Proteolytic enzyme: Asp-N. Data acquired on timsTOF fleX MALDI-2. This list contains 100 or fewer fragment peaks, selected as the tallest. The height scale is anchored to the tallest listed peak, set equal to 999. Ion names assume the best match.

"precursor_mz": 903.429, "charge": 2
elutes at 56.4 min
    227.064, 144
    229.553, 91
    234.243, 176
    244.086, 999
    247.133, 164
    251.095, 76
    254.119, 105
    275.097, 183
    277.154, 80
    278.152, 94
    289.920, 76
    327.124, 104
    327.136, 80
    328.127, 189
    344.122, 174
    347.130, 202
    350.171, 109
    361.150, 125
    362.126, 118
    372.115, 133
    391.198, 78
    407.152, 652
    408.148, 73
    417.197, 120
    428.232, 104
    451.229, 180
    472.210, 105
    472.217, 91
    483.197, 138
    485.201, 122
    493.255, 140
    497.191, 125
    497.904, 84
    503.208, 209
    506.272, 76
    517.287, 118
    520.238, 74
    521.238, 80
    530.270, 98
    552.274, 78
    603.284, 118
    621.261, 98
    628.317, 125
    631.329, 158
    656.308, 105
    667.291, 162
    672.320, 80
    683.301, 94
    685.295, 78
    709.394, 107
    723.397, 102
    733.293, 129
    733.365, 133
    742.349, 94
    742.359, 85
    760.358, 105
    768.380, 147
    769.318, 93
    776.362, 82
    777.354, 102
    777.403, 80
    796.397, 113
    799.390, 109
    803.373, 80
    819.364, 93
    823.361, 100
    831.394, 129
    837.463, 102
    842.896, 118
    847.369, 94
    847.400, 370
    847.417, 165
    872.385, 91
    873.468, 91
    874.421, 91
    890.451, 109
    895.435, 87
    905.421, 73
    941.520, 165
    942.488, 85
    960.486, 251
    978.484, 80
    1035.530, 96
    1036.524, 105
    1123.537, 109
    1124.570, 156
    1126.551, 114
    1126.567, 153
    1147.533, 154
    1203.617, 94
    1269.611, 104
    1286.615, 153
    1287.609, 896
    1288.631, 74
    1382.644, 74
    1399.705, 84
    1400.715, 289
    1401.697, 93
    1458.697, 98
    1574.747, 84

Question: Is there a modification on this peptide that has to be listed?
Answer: No, none to report.

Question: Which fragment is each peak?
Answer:
y6	733.365
y7	847.400
y8	960.486
y9	1123.537
y10	1286.615
y11	1399.705
b3	407.152
b4	520.238
b5	683.301
b11	1458.697
y8-H2O	942.488
y11-NH3	1382.644
b2-NH3	227.064
b4-NH3	503.208

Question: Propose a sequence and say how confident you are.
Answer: DQYLYYLNRTQNQS
Confidence in the match: 99%
Alternatives: -